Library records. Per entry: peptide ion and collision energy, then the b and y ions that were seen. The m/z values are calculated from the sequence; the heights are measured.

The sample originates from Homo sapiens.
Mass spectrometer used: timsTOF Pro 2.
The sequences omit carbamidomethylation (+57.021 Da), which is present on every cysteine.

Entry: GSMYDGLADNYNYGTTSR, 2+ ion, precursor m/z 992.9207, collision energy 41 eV
262.151	794	y2
363.199	753	y3
439.165	766	b4
521.268	958	y5
554.192	999	b5
611.213	342	b6
684.331	876	y6
724.297	944	b7
795.334	287	b8
798.374	698	y7
910.361	616	b9
961.437	657	y8
1075.480	356	y9
1187.467	903	b11
1190.507	698	y10
1261.544	410	y11
1301.510	575	b12
1374.628	329	y12
1431.650	588	y13
1546.677	205	y14

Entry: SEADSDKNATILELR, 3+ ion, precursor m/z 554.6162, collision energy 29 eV
217.082	149	b2
288.203	235	y2
417.246	149	y3
530.330	510	y4
605.205	73	b6
630.351	207	y11^2+
643.414	173	y5
687.865	301	y12^2+
723.383	999	y13^2+
733.300	167	b7
744.461	188	y6
787.905	128	y14^2+
815.499	199	y7
847.343	120	b8
918.380	128	b9
929.541	319	y8
1019.428	167	b10
1057.636	123	y9

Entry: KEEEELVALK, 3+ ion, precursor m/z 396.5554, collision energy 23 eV
331.234	725	y3
387.187	559	b3
430.302	678	y4
516.230	999	b4
543.386	761	y5
645.273	357	b5
672.429	844	y6
758.357	500	b6

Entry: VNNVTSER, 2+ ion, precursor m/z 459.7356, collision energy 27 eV
328.162	121	b3
391.194	217	y3
492.241	999	y4
591.310	81	y5
705.353	298	y6
819.396	283	y7

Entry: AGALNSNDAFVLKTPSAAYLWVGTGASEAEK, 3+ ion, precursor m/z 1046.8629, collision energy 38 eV
276.155	421	y2
427.230	215	b5
476.235	116	y4
514.262	528	b6
563.267	446	y5
628.305	223	b7
691.326	272	y7
701.870	429	b14^2+
705.849	396	y13^2+
743.332	91	b8
792.373	619	y8
814.369	91	b9
829.431	215	b17^2+
849.395	479	y9
868.928	339	y17^2+
946.481	91	b19^2+
948.463	429	y10
1003.023	396	b20^2+
1040.042	206	y20^2+
1060.506	999	b11
1089.576	281	y21^2+
1096.063	405	b21^2+
1134.543	371	y11
1145.597	438	b22^2+
1163.110	503	y22^2+
1173.590	223	b12
1224.632	297	b24^2+
1247.627	429	y12
1313.163	487	y25^2+
1356.679	553	y26^2+
1410.690	355	y13
1413.701	215	y27^2+

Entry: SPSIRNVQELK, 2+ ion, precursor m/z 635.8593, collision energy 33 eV
260.197	533	y2
385.208	556	b4
389.239	285	y3
517.298	443	y4
541.309	856	b5
616.366	518	y5
655.352	496	b6
730.409	481	y6
754.421	999	b7
882.479	729	b8
886.510	150	y7
999.595	188	y8
1011.522	826	b9
1086.627	796	y9
1124.606	639	b10

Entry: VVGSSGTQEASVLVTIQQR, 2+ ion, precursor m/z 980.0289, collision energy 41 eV
303.178	270	y2
343.198	394	b4
431.236	999	y3
544.320	357	y4
588.299	685	b7
645.368	846	y5
716.357	292	b8
744.436	284	y6
845.400	387	b9
857.520	751	y7
916.437	394	b10
956.589	109	y8
1003.469	284	b11
1043.621	503	y9
1102.537	292	b12
1114.658	350	y10
1215.622	314	b13
1243.700	160	y11
1314.690	241	b14
1371.759	80	y12
1415.738	306	b15

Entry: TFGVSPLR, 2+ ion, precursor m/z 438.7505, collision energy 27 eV
249.123	74	b2
306.145	131	b3
385.256	90	y3
405.213	37	b4
472.288	333	y4
571.356	145	y5
628.378	999	y6
775.446	141	y7

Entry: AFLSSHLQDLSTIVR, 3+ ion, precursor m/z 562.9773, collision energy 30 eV
332.197	653	b3
466.264	275	y8^2+
488.319	440	y4
522.806	151	y9^2+
575.351	440	y5
591.336	393	y10^2+
634.852	331	y11^2+
678.367	999	y12^2+
688.435	341	y6
734.910	719	y13^2+
756.404	189	b7
803.462	331	y7
808.444	312	y14^2+
931.521	426	y8
999.489	227	b9
1044.605	189	y9
1268.696	185	y11

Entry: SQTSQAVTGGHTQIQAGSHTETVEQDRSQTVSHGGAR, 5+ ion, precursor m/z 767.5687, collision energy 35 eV
317.146	935	b3
584.290	687	y6
699.845	607	y13^2+
764.367	775	y14^2+
813.901	431	y15^2+
826.903	703	b17^2+
979.470	999	y18^2+
1155.539	288	b12
1219.574	567	y23^2+
1276.116	551	y24^2+

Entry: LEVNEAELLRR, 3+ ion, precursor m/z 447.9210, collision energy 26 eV
279.198	184	y4^2+
331.220	109	y2
379.238	234	y6^2+
443.759	143	y7^2+
500.780	105	y8^2+
550.315	450	y9^2+
557.388	93	y4
614.836	999	y10^2+
656.325	63	b6
686.431	70	y5
757.468	20	y6
886.510	68	y7

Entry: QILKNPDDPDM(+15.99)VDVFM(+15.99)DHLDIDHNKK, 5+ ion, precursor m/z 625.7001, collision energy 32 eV
405.229	186	b7^2+
462.743	367	b8^2+
491.769	514	y8^2+
511.269	525	b9^2+
526.310	361	y4
560.299	643	y9^2+
568.783	271	b10^2+
597.372	474	b5
641.337	322	y5
642.300	401	b11^2+
691.330	999	y11^2+
691.835	327	b12^2+
754.421	293	y6
764.864	406	y12^2+
798.882	288	b14^2+
809.452	350	b7
814.398	790	y13^2+
869.448	192	y7
871.912	418	y14^2+
872.417	418	b15^2+
921.446	350	y15^2+
924.479	587	b8
982.532	299	y8
994.964	327	y16^2+
1052.477	299	y17^2+
1119.591	248	y9
1136.558	293	b10
1158.517	282	y19^2+
1234.617	310	y10
1528.721	135	y12

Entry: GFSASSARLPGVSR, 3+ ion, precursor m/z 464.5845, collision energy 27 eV
418.241	265	y4
428.262	480	y8^2+
439.230	207	b9^2+
471.778	473	y9^2+
515.294	442	y5
550.812	619	y11^2+
594.328	999	y12^2+
628.378	100	y6